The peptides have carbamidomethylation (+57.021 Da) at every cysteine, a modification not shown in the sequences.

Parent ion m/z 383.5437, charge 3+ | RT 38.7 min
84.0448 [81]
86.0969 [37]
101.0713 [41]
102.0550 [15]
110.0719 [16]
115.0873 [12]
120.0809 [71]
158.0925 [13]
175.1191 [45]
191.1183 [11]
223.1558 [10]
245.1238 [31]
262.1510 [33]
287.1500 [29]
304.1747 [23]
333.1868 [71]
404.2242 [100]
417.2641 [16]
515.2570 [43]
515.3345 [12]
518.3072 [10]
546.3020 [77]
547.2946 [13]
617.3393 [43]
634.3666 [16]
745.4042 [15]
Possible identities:
1) FRLEAQAASR | high
Error: -0.5 ppm | Share of listed intensity explained: 90% | Backbone bonds with an ion: 8 of 9 | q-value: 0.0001 | Measured neutral mass: 1147.609 Da | Residues the ladder does not order: F1-R2
Peak identities:
mz,ion
175.1191,y1
262.1510,y2
333.1868,y3
404.2242,y4
304.1747,b2
417.2641,b3
546.3020,b4
617.3393,b5
745.4042,b6
158.0925,y1-NH3
245.1238,y2-NH3
515.2570,y5-NH3
287.1500,b2-NH3
518.3072,a4
84.0448,immonium E-H2O
86.0969,immonium L/I
101.0713,immonium Q
102.0550,immonium E
120.0809,immonium F

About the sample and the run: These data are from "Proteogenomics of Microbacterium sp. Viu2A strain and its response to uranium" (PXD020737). Organism: Microbacterium sp. Shotgun proteomics of the bacterium Microbacterium sp. Viu2A exposed to 10 µM uranyl nitrate versus an unexposed control. Cells were sampled 30 min, 4 h and 24 h after exposure, and proteins were identified against a database derived from the strain's complete genome. Sample conditions: strain: Viu2A. The digest was prepared with trypsin. The spectra were recorded on Q Exactive HF.